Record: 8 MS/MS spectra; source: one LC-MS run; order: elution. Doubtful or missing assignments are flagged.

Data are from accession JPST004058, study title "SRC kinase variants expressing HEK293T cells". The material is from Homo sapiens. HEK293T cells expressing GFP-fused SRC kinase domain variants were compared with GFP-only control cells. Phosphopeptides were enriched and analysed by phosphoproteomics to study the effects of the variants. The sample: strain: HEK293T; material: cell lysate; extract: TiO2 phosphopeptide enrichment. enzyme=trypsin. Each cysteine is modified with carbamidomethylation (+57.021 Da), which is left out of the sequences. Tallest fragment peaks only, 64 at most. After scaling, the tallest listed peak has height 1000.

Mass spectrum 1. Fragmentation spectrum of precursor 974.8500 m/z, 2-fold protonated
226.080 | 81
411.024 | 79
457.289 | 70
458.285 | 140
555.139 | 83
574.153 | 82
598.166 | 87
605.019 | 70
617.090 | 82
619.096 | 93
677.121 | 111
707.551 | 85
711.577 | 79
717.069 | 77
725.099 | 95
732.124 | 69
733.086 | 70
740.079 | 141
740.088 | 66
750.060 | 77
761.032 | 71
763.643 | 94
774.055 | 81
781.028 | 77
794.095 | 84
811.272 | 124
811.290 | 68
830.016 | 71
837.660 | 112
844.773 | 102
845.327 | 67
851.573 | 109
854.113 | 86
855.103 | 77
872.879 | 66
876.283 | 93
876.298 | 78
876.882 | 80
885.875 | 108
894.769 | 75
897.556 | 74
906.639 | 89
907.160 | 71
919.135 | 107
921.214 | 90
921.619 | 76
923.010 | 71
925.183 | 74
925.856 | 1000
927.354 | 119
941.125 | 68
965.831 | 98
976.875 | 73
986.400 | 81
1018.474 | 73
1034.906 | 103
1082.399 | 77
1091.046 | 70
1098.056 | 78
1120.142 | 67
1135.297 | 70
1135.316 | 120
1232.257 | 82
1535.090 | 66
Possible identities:
  KAS[+79.9663]GS[+79.9663]ENEGDY[+79.9663]NPGRK, probability 30%
Peaks accounted for:
226.080 | 81 [n/a]
411.024 | 79 [n/a]
457.289 | 70 [y4]
458.285 | 140 [n/a]
555.139 | 83 [n/a]
574.153 | 82 [n/a]
598.166 | 87 [n/a]
605.019 | 70 [n/a]
617.090 | 82 [n/a]
619.096 | 93 [n/a]
677.121 | 111 [n/a]
707.551 | 85 [n/a]
711.577 | 79 [n/a]
717.069 | 77 [n/a]
725.099 | 95 [n/a]
732.124 | 69 [n/a]
733.086 | 70 [n/a]
740.079 | 141 [n/a]
740.088 | 66 [n/a]
750.060 | 77 [n/a]
761.032 | 71 [n/a]
763.643 | 94 [n/a]
774.055 | 81 [n/a]
781.028 | 77 [n/a]
794.095 | 84 [n/a]
811.272 | 124 [n/a]
811.290 | 68 [n/a]
830.016 | 71 [n/a]
837.660 | 112 [n/a]
844.773 | 102 [n/a]
845.327 | 67 [n/a]
851.573 | 109 [n/a]
854.113 | 86 [n/a]
855.103 | 77 [n/a]
872.879 | 66 [n/a]
876.283 | 93 [n/a]
876.298 | 78 [n/a]
876.882 | 80 [n/a]
885.875 | 108 [n/a]
894.769 | 75 [n/a]
897.556 | 74 [n/a]
906.639 | 89 [n/a]
907.160 | 71 [n/a]
919.135 | 107 [n/a]
921.214 | 90 [n/a]
921.619 | 76 [n/a]
923.010 | 71 [n/a]
925.183 | 74 [n/a]
925.856 | 1000 [parent-H3PO4 2+]
927.354 | 119 [n/a]
941.125 | 68 [n/a]
965.831 | 98 [parent-H2O 2+]
976.875 | 73 [n/a]
986.400 | 81 [y8]
1018.474 | 73 [n/a]
1034.906 | 103 [n/a]
1082.399 | 77 [n/a]
1091.046 | 70 [n/a]
1098.056 | 78 [n/a]
1120.142 | 67 [n/a]
1135.297 | 70 [n/a]
1135.316 | 120 [b10]
1232.257 | 82 [n/a]
1535.090 | 66 [n/a]

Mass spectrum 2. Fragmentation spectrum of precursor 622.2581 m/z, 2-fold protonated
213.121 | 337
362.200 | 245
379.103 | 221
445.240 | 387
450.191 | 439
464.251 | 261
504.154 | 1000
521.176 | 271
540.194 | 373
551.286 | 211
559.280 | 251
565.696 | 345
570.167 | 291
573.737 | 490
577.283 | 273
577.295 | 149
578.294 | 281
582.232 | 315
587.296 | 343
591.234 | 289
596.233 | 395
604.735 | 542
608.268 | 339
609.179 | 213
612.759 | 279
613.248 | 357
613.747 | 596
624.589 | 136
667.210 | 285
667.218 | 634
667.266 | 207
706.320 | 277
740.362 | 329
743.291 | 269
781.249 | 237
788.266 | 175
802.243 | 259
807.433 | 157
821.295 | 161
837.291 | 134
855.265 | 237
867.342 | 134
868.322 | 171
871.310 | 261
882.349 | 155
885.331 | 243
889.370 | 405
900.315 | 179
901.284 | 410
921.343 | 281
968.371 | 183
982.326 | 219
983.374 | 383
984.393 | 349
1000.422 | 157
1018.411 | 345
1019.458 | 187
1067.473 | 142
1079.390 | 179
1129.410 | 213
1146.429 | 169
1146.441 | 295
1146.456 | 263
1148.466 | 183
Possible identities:
  PYY[+79.9663]YNSQTK, probability 98%
Monoisotopic mass: 1242.4958 Da | Error: +4.7 ppm | From protein: Pre-mRNA-processing factor 40 homolog A (PRPF40A, O75400) | Stretches of unproven order: S6-K9
Peaks accounted for:
213.121 | 337 [n/a]
362.200 | 245 [n/a]
379.103 | 221 [n/a]
445.240 | 387 [y4-H2O]
450.191 | 439 [n/a]
464.251 | 261 [n/a]
504.154 | 1000 [b3]
521.176 | 271 [n/a]
540.194 | 373 [n/a]
551.286 | 211 [n/a]
559.280 | 251 [y5-H2O]
565.696 | 345 [n/a]
570.167 | 291 [int. YY[+79.9663]Y]
573.737 | 490 [y8 2+]
577.283 | 273 [n/a]
577.295 | 149 [y5]
578.294 | 281 [n/a]
582.232 | 315 [n/a]
587.296 | 343 [n/a]
591.234 | 289 [n/a]
596.233 | 395 [n/a]
604.735 | 542 [n/a]
608.268 | 339 [n/a]
609.179 | 213 [n/a]
612.759 | 279 [n/a]
613.248 | 357 [parent-H2O 2+]
613.747 | 596 [parent-NH3 2+]
624.589 | 136 [n/a]
667.210 | 285 [n/a]
667.218 | 634 [b4]
667.266 | 207 [n/a]
706.320 | 277 [n/a]
740.362 | 329 [y6]
743.291 | 269 [n/a]
781.249 | 237 [b5]
788.266 | 175 [n/a]
802.243 | 259 [n/a]
807.433 | 157 [n/a]
821.295 | 161 [n/a]
837.291 | 134 [n/a]
855.265 | 237 [n/a]
867.342 | 134 [n/a]
868.322 | 171 [n/a]
871.310 | 261 [n/a]
882.349 | 155 [n/a]
885.331 | 243 [n/a]
889.370 | 405 [n/a]
900.315 | 179 [n/a]
901.284 | 410 [n/a]
921.343 | 281 [n/a]
968.371 | 183 [n/a]
982.326 | 219 [n/a]
983.374 | 383 [y7]
984.393 | 349 [n/a]
1000.422 | 157 [n/a]
1018.411 | 345 [n/a]
1019.458 | 187 [n/a]
1067.473 | 142 [n/a]
1079.390 | 179 [b8-H2O]
1129.410 | 213 [y8-NH3]
1146.429 | 169 [n/a]
1146.441 | 295 [n/a]
1146.456 | 263 [y8]
1148.466 | 183 [n/a]

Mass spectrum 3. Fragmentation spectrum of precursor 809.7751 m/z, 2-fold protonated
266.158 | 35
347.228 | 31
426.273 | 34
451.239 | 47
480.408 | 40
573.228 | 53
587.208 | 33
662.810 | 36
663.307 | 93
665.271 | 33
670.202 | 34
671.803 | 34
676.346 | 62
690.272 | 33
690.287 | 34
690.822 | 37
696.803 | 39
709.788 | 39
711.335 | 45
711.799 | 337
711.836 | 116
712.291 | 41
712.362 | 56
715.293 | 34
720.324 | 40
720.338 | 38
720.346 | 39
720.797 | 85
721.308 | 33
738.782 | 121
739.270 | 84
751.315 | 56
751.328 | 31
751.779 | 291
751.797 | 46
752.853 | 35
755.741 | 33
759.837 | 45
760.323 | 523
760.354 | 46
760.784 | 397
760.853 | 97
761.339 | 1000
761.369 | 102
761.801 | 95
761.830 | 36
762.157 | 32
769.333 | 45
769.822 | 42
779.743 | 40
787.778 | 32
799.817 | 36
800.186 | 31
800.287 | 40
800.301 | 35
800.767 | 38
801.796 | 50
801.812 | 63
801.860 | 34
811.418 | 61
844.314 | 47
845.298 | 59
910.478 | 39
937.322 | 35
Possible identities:
  GRECS[+79.9663]PTS[+79.9663]S[+79.9663]LER, probability 25%
  GRECS[+79.9663]PT[+79.9663]SS[+79.9663]LER, probability 10%
The doubt is over which residue is modified.
Peaks accounted for under the best match:
266.158 | 35 [n/a]
347.228 | 31 [n/a]
426.273 | 34 [n/a]
451.239 | 47 [n/a]
480.408 | 40 [n/a]
573.228 | 53 [n/a]
587.208 | 33 [n/a]
662.810 | 36 [n/a]
663.307 | 93 [n/a]
665.271 | 33 [n/a]
670.202 | 34 [b5]
671.803 | 34 [n/a]
676.346 | 62 [n/a]
690.272 | 33 [n/a]
690.287 | 34 [n/a]
690.822 | 37 [n/a]
696.803 | 39 [n/a]
709.788 | 39 [n/a]
711.335 | 45 [n/a]
711.799 | 337 [n/a]
711.836 | 116 [n/a]
712.291 | 41 [n/a]
712.362 | 56 [n/a]
715.293 | 34 [n/a]
720.324 | 40 [n/a]
720.338 | 38 [n/a]
720.346 | 39 [n/a]
720.797 | 85 [n/a]
721.308 | 33 [n/a]
738.782 | 121 [n/a]
739.270 | 84 [n/a]
751.315 | 56 [n/a]
751.328 | 31 [n/a]
751.779 | 291 [n/a]
751.797 | 46 [n/a]
752.853 | 35 [n/a]
755.741 | 33 [n/a]
759.837 | 45 [n/a]
760.323 | 523 [n/a]
760.354 | 46 [n/a]
760.784 | 397 [parent-H3PO4 2+]
760.853 | 97 [n/a]
761.339 | 1000 [n/a]
761.369 | 102 [n/a]
761.801 | 95 [n/a]
761.830 | 36 [n/a]
762.157 | 32 [n/a]
769.333 | 45 [n/a]
769.822 | 42 [n/a]
779.743 | 40 [n/a]
787.778 | 32 [n/a]
799.817 | 36 [n/a]
800.186 | 31 [n/a]
800.287 | 40 [n/a]
800.301 | 35 [n/a]
800.767 | 38 [parent-H2O 2+]
801.796 | 50 [n/a]
801.812 | 63 [n/a]
801.860 | 34 [n/a]
811.418 | 61 [n/a]
844.314 | 47 [n/a]
845.298 | 59 [n/a]
910.478 | 39 [n/a]
937.322 | 35 [b8-H3PO4]

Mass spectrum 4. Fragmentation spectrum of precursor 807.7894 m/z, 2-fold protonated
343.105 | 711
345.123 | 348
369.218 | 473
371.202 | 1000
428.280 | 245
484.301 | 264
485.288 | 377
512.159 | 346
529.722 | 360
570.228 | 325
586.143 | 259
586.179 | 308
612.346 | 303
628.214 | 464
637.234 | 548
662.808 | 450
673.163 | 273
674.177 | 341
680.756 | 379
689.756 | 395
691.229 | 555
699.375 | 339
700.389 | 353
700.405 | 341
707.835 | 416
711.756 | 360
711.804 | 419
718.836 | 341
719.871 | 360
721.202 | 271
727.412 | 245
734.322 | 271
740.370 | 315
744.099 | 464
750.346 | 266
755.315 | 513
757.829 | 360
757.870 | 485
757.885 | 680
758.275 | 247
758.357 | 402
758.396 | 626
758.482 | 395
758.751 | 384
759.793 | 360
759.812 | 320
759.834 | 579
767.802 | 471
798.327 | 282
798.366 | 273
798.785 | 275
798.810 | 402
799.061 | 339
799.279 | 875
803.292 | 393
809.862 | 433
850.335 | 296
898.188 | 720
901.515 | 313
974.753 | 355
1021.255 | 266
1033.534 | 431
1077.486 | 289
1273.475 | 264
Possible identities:
  VY[+79.9663]Y[+79.9663]SY[+79.9663]SQISHK, probability 70%
  VY[+79.9663]YS[+79.9663]Y[+79.9663]SQISHK, probability 10%
  VY[+79.9663]Y[+79.9663]S[+79.9663]YSQISHK, probability 10%
  VY[+79.9663]Y[+79.9663]SYS[+79.9663]QISHK, probability 5%
The doubt is over which residue is modified.
From protein: Tuftelin-interacting protein 11 (TFIP11, Q9UBB9)
Peaks accounted for under the best match:
343.105 | 711 [b2]
345.123 | 348 [n/a]
369.218 | 473 [n/a]
371.202 | 1000 [y3]
428.280 | 245 [n/a]
484.301 | 264 [n/a]
485.288 | 377 [n/a]
512.159 | 346 [n/a]
529.722 | 360 [n/a]
570.228 | 325 [n/a]
586.143 | 259 [b3]
586.179 | 308 [n/a]
612.346 | 303 [y5]
628.214 | 464 [y9-NH3 2+]
637.234 | 548 [n/a]
662.808 | 450 [n/a]
673.163 | 273 [b4]
674.177 | 341 [n/a]
680.756 | 379 [n/a]
689.756 | 395 [n/a]
691.229 | 555 [n/a]
699.375 | 339 [y6]
700.389 | 353 [n/a]
700.405 | 341 [n/a]
707.835 | 416 [n/a]
711.756 | 360 [n/a]
711.804 | 419 [n/a]
718.836 | 341 [n/a]
719.871 | 360 [n/a]
721.202 | 271 [n/a]
727.412 | 245 [n/a]
734.322 | 271 [n/a]
740.370 | 315 [n/a]
744.099 | 464 [n/a]
750.346 | 266 [n/a]
755.315 | 513 [n/a]
757.829 | 360 [n/a]
757.870 | 485 [n/a]
757.885 | 680 [n/a]
758.275 | 247 [n/a]
758.357 | 402 [n/a]
758.396 | 626 [n/a]
758.482 | 395 [n/a]
758.751 | 384 [n/a]
759.793 | 360 [n/a]
759.812 | 320 [n/a]
759.834 | 579 [n/a]
767.802 | 471 [n/a]
798.327 | 282 [n/a]
798.366 | 273 [n/a]
798.785 | 275 [parent-H2O 2+]
798.810 | 402 [n/a]
799.061 | 339 [n/a]
799.279 | 875 [parent-NH3 2+]
803.292 | 393 [n/a]
809.862 | 433 [n/a]
850.335 | 296 [n/a]
898.188 | 720 [b5-H2O]
901.515 | 313 [n/a]
974.753 | 355 [n/a]
1021.255 | 266 [n/a]
1033.534 | 431 [n/a]
1077.486 | 289 [n/a]
1273.475 | 264 [n/a]

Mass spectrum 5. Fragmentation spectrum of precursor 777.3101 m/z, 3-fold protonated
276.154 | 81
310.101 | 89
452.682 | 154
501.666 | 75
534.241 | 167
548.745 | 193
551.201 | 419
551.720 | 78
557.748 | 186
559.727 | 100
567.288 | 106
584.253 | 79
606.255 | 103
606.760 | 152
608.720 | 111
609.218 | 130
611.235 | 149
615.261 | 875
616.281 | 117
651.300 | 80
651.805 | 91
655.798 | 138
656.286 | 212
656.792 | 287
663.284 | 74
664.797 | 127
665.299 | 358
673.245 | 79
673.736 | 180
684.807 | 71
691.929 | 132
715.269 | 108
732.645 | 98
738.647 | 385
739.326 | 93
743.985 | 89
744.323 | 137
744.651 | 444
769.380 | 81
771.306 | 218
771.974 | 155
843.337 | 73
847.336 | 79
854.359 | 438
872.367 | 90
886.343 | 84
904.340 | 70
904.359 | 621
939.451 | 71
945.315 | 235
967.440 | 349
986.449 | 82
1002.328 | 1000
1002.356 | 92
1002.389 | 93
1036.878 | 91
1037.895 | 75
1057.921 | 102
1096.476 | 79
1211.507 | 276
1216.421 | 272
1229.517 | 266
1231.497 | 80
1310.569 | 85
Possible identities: none found

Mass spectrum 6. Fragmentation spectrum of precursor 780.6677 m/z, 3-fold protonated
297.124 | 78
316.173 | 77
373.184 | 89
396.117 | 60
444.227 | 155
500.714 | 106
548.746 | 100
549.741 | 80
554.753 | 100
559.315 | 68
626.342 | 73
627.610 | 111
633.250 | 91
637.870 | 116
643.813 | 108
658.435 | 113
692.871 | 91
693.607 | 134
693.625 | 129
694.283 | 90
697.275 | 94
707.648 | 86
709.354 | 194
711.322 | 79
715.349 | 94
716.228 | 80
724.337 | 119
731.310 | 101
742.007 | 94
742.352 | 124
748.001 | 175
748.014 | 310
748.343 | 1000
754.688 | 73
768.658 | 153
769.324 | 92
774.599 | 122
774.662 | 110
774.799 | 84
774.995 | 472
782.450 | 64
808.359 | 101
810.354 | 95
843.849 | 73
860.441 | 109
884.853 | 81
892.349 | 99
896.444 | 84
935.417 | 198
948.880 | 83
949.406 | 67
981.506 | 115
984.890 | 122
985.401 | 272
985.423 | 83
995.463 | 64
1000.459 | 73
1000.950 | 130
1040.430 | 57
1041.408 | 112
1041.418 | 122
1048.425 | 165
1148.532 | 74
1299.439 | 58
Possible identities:
  MLQAIS[+79.9663]PKQS[+79.9663]PSSS[+79.9663]PTRER, probability 45%
  MLQAIS[+79.9663]PKQS[+79.9663]PSS[+79.9663]SPTRER, probability 15%
  MLQAIS[+79.9663]PKQS[+79.9663]PS[+79.9663]SSPTRER, probability 10%
  MLQAIS[+79.9663]PKQS[+79.9663]PSSSPT[+79.9663]RER, probability 5%
The doubt is over which residue is modified.
Peaks accounted for under the best match:
297.124 | 78 [n/a]
316.173 | 77 [n/a]
373.184 | 89 [b3]
396.117 | 60 [n/a]
444.227 | 155 [b4]
500.714 | 106 [n/a]
548.746 | 100 [y9 2+]
549.741 | 80 [n/a]
554.753 | 100 [n/a]
559.315 | 68 [n/a]
626.342 | 73 [b6-H3PO4]
627.610 | 111 [n/a]
633.250 | 91 [n/a]
637.870 | 116 [n/a]
643.813 | 108 [n/a]
658.435 | 113 [n/a]
692.871 | 91 [n/a]
693.607 | 134 [n/a]
693.625 | 129 [n/a]
694.283 | 90 [n/a]
697.275 | 94 [n/a]
707.648 | 86 [n/a]
709.354 | 194 [n/a]
711.322 | 79 [y12-H3PO4 2+]
715.349 | 94 [n/a]
716.228 | 80 [n/a]
724.337 | 119 [n/a]
731.310 | 101 [n/a]
742.007 | 94 [n/a]
742.352 | 124 [n/a]
748.001 | 175 [n/a]
748.014 | 310 [parent-H3PO4 3+]
748.343 | 1000 [n/a]
754.688 | 73 [n/a]
768.658 | 153 [n/a]
769.324 | 92 [n/a]
774.599 | 122 [n/a]
774.662 | 110 [parent-H2O 3+]
774.799 | 84 [n/a]
774.995 | 472 [parent-NH3 3+]
782.450 | 64 [n/a]
808.359 | 101 [n/a]
810.354 | 95 [n/a]
843.849 | 73 [n/a]
860.441 | 109 [n/a]
884.853 | 81 [n/a]
892.349 | 99 [y14 2+]
896.444 | 84 [n/a]
935.417 | 198 [y16-H3PO4 2+]
948.880 | 83 [y15 2+]
949.406 | 67 [n/a]
981.506 | 115 [n/a]
984.890 | 122 [n/a]
985.401 | 272 [n/a]
985.423 | 83 [n/a]
995.463 | 64 [n/a]
1000.459 | 73 [n/a]
1000.950 | 130 [n/a]
1040.430 | 57 [n/a]
1041.408 | 112 [n/a]
1041.418 | 122 [n/a]
1048.425 | 165 [y17 2+]
1148.532 | 74 [n/a]
1299.439 | 58 [n/a]

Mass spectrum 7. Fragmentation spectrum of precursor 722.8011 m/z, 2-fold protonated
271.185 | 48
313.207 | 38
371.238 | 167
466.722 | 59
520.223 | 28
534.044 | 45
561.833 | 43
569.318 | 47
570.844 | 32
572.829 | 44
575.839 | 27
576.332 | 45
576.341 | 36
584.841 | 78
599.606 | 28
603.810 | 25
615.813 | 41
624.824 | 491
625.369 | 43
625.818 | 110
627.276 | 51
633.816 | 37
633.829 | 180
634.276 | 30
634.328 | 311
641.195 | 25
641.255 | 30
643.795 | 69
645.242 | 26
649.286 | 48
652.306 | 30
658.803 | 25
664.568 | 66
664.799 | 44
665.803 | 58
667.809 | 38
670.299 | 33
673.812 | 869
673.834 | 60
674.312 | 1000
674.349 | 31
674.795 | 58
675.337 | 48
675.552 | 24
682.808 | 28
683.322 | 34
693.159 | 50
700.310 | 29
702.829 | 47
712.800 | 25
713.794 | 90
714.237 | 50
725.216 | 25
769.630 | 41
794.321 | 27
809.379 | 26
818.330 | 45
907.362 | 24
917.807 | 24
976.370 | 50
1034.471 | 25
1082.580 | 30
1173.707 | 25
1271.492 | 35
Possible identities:
  RRS[+79.9663]FS[+79.9663]IS[+79.9663]PVR, probability 35%
Peaks accounted for:
271.185 | 48 [n/a]
313.207 | 38 [b2]
371.238 | 167 [y3]
466.722 | 59 [n/a]
520.223 | 28 [y4-H2O]
534.044 | 45 [n/a]
561.833 | 43 [n/a]
569.318 | 47 [n/a]
570.844 | 32 [n/a]
572.829 | 44 [n/a]
575.839 | 27 [n/a]
576.332 | 45 [n/a]
576.341 | 36 [n/a]
584.841 | 78 [n/a]
599.606 | 28 [n/a]
603.810 | 25 [n/a]
615.813 | 41 [n/a]
624.824 | 491 [n/a]
625.369 | 43 [n/a]
625.818 | 110 [n/a]
627.276 | 51 [b4]
633.816 | 37 [n/a]
633.829 | 180 [n/a]
634.276 | 30 [n/a]
634.328 | 311 [n/a]
641.195 | 25 [n/a]
641.255 | 30 [n/a]
643.795 | 69 [n/a]
645.242 | 26 [n/a]
649.286 | 48 [n/a]
652.306 | 30 [n/a]
658.803 | 25 [n/a]
664.568 | 66 [n/a]
664.799 | 44 [n/a]
665.803 | 58 [n/a]
667.809 | 38 [n/a]
670.299 | 33 [n/a]
673.812 | 869 [parent-H3PO4 2+]
673.834 | 60 [n/a]
674.312 | 1000 [parent-H3PO4 2+ isotope]
674.349 | 31 [n/a]
674.795 | 58 [n/a]
675.337 | 48 [n/a]
675.552 | 24 [n/a]
682.808 | 28 [n/a]
683.322 | 34 [n/a]
693.159 | 50 [n/a]
700.310 | 29 [n/a]
702.829 | 47 [n/a]
712.800 | 25 [n/a]
713.794 | 90 [parent-H2O 2+]
714.237 | 50 [n/a]
725.216 | 25 [n/a]
769.630 | 41 [n/a]
794.321 | 27 [n/a]
809.379 | 26 [b6-H3PO4]
818.330 | 45 [y6]
907.362 | 24 [b6]
917.807 | 24 [n/a]
976.370 | 50 [b7-H3PO4]
1034.471 | 25 [n/a]
1082.580 | 30 [n/a]
1173.707 | 25 [n/a]
1271.492 | 35 [n/a]

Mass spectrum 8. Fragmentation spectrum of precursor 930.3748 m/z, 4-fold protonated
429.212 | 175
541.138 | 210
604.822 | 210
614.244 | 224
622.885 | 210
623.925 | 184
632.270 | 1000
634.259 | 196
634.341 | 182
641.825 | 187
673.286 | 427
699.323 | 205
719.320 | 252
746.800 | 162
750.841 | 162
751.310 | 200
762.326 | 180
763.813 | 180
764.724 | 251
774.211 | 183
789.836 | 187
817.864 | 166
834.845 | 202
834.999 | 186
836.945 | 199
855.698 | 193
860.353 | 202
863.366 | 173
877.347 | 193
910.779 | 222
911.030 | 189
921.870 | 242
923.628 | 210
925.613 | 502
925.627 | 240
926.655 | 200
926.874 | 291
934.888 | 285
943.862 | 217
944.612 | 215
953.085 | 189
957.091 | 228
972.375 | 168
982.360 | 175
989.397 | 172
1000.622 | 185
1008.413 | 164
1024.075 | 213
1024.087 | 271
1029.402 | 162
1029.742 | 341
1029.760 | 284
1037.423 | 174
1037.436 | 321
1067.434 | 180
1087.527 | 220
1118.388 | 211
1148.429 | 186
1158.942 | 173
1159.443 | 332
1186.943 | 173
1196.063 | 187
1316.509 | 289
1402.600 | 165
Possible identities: no confident match